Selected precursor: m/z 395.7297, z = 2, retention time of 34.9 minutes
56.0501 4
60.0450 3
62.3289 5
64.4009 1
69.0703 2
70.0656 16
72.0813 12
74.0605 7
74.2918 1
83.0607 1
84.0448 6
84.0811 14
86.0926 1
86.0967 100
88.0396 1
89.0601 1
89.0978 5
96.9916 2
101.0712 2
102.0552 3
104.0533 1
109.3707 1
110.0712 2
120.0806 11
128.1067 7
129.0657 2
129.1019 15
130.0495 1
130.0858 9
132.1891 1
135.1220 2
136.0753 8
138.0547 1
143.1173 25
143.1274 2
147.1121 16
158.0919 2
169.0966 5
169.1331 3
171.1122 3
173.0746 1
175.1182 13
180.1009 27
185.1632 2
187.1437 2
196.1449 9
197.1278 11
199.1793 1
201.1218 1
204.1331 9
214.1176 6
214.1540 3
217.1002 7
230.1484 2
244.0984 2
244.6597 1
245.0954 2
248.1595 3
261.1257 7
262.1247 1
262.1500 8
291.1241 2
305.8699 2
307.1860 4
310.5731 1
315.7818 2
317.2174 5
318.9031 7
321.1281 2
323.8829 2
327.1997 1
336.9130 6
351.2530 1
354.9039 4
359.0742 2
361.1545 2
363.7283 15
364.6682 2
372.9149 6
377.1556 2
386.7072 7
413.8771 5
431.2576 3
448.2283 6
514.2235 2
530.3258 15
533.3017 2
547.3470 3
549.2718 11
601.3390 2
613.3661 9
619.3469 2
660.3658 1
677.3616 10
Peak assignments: y1 (147.1121); y2 (204.1331); y3 (317.2174); y4 (431.2576); y5 (530.3258); y6 (677.3616); b2 (261.1257); y1-H2O (129.1019); y1-NH3 (130.0858); y6-CH4SO (613.3661); b2-CH4SO (197.1278); p-CH4SO++ (363.7283); VNL internal (327.1997); M(ox)VN internal (361.1545); imm(V) (72.0813); imm(K-NH3) (84.0811); imm(L/I) (86.0967); imm(M) (104.0533)
Possible identities:
1. LM(ox)VNLGK, probability 99%
Mods: oxidation on M2; Theoretical neutral mass: 789.4419 Da; Matched intensity: 45%; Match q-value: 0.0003; Organism: Mus musculus

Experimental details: Sample source (organism): Mus musculus. Digestion: trypsin. Note that the data were acquired on Q Exactive with HCD fragmentation.